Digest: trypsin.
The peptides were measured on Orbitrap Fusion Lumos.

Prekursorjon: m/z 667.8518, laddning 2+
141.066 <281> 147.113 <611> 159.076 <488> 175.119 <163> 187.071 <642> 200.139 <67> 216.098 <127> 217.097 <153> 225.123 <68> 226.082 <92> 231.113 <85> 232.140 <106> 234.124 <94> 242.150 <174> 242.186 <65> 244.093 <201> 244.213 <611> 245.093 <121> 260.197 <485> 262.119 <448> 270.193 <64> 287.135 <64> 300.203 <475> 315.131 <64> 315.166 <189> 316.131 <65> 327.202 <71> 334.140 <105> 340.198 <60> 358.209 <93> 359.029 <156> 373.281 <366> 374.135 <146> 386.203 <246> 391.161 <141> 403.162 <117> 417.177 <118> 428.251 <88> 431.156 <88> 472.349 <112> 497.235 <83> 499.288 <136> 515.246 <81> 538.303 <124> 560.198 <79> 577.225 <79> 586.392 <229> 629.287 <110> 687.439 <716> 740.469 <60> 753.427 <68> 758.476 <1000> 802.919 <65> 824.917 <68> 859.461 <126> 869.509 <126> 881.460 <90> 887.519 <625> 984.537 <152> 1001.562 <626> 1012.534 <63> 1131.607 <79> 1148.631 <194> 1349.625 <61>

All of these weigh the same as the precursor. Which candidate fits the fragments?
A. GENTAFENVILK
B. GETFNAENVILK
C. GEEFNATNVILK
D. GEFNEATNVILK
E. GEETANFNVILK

Answer D: GEFNEATNVILK. Matched b and y ions: 7 for A, 7 for B, 10 for C, 13 for D and 7 for E.

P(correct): 99%
Ions assigned: 147.113: y1, 260.197: y2, 373.281: y3, 472.349: y4, 586.392: y5, 687.439: y6, 758.476: y7, 887.519: y8, 1001.562: y9, 1148.631: y10, 187.071: b2, 334.140: b3, 577.225: b5, 242.186: y2-H2O, 740.469: y7-H2O, 869.509: y8-H2O, 984.537: y9-NH3, 1131.607: y10-NH3, 316.131: b3-H2O, 431.156: b4-NH3, 560.198: b5-NH3, 159.076: a2, 216.098: internal TN, 226.082: internal NE-H2O, 234.124: internal FN-CO, 244.093: internal NE, 262.119: internal FN, 287.135: internal ATN, 315.131: internal NEA, 315.166: internal TNV, 327.202: internal NVI, 386.203: internal ATNV, 391.161: internal EFN, 428.251: internal TNVI